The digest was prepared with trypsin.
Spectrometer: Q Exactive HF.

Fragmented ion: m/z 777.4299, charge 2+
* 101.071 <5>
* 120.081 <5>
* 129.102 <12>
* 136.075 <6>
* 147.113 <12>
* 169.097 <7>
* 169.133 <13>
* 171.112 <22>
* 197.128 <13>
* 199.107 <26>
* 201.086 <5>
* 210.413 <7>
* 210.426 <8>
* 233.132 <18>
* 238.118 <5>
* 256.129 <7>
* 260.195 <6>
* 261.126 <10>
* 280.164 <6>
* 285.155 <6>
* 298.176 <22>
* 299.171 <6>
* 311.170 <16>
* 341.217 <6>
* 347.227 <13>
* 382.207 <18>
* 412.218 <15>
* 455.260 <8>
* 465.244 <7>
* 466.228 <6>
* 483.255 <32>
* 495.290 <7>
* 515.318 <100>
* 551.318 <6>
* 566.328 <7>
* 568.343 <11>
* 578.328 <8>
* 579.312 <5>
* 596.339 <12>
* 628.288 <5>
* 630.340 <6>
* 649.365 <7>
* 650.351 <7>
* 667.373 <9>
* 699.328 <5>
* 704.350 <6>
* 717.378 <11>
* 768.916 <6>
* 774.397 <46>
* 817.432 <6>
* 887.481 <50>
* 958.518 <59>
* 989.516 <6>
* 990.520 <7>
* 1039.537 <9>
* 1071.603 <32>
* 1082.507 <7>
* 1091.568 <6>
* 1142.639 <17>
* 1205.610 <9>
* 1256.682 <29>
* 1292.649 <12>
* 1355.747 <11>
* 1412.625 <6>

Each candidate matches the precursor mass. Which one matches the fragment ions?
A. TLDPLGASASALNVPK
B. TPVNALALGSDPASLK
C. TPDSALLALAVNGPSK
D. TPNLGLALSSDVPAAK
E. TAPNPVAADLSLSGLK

Result: B, TPVNALALGSDPASLK.

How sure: 99%
Identified fragments: y1-H2O = 129.102, y1 = 147.113, internal PA = 169.097, internal PV-CO = 169.133, a2 = 171.112, internal PV = 197.128, b2 = 199.107, internal PAS-H2O = 238.118, internal PAS = 256.129, y2 = 260.195, b3-H2O = 280.164, internal VNA = 285.155, b3 = 298.176, internal NAL = 299.171, internal PVN = 311.170, y3 = 347.227, internal PVNA = 382.207, b4 = 412.218, a5 = 455.260, b5-H2O = 465.244, b5-NH3 = 466.228, b5 = 483.255, internal PVNAL = 495.290, y5 = 515.318, internal PVNALA = 566.328, a6 = 568.343, b6-H2O = 578.328, b6-NH3 = 579.312, b6 = 596.339, y6 = 630.340, b7-H2O = 649.365, b7-NH3 = 650.351, b7 = 667.373, y7 = 717.378, p-NH3^2 = 768.916, y8 = 774.397, y9 = 887.481, y10 = 958.518, b11 = 1039.537, y11 = 1071.603, y12 = 1142.639, y13 = 1256.682, y14 = 1355.747